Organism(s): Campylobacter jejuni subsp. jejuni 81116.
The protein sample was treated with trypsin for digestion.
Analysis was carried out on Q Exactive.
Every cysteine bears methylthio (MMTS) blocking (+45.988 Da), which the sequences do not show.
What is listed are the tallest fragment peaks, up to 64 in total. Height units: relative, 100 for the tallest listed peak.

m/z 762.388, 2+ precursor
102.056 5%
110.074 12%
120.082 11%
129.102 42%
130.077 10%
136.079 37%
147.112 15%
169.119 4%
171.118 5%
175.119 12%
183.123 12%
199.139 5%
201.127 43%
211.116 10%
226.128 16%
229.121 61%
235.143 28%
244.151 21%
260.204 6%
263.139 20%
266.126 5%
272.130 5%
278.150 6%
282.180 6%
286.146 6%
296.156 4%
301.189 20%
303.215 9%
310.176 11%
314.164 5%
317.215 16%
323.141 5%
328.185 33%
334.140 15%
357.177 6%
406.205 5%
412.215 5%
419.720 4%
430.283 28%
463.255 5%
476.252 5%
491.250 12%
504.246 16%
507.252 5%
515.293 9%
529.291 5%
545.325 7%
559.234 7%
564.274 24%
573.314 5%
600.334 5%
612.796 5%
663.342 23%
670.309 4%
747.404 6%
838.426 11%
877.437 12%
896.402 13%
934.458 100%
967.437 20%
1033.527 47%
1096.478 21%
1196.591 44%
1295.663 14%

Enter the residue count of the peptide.
15 residues long.

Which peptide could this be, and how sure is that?
EVVYVGDVVGTGSSR (confidence 99%)

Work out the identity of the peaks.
{"102.056": "a1", "175.119": "y1", "229.121": "b2", "235.143": "int VY-CO", "263.139": "int VY", "310.176": "b3-H2O", "328.185": "b3", "406.205": "y4", "463.255": "a4", "491.250": "b4", "507.252": "y5", "564.274": "y6", "663.342": "y7", "877.437": "y9", "934.458": "y10", "1033.527": "y11", "1196.591": "y12", "1295.663": "y13"}